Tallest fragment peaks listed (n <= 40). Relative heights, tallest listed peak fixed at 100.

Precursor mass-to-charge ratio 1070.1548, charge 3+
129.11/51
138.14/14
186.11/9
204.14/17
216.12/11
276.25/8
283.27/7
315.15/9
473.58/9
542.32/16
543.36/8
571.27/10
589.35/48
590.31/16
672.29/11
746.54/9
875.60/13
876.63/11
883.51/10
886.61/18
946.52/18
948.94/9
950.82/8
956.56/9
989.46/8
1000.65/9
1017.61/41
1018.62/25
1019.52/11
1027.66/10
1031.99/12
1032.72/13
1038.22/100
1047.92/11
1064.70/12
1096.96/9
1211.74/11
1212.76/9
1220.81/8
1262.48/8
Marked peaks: none
Possible peptides: none found

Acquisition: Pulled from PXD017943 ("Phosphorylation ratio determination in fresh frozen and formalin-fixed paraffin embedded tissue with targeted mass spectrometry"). The sample originates from Homo sapiens. The instrument used was Orbitrap Fusion Lumos. Expect fragment mass errors of up to 0.5 m/z.